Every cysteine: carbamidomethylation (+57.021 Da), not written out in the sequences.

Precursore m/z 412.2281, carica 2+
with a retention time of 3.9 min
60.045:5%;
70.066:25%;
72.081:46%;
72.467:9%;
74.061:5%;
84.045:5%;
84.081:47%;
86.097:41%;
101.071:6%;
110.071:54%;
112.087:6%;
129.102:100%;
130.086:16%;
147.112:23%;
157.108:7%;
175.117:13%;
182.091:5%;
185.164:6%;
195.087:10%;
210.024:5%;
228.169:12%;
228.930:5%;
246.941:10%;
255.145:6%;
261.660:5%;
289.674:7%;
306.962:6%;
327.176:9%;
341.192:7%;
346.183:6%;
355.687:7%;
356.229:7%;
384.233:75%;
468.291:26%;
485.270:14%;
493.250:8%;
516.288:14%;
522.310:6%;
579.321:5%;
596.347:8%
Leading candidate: IGHNLNR (99%)
Modified residues: none | Calculated monoisotopic mass: 822.4460 Da | Precursor error: -5.3 ppm | Share of listed intensity explained: 33% | Bonds covered: 4 of 6 | Taxon: Nitrospira moscoviensis | Precursor neutral mass: 822.442 Da | Order taken from the database: N4-N6
Ion assignments: {"L/I immonium": 86.097, "H immonium": 110.071, "R-17 immonium": 112.087, "y(1)-18": 157.108, "y(1)": 175.117, "y(5)^2+": 327.176, "y(6)^2+": 355.687, "y(3)-18": 384.233, "y(4)": 516.288}

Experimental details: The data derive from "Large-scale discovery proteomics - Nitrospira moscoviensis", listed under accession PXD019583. Species of origin: Nitrospira moscoviensis. Recorded for this sample: run type: fraction series; strain: M-1; genome: NZ_CP011801.1; material: cells; medium: NOB mineral salts medium with nitrite; setting: membrane bioreactor, steady state; extract: soluble protein fraction, high pH reversed-phase fractionated; fraction: high pH fraction 3. Enzyme used for proteolysis: trypsin. Instrument = Q Exactive.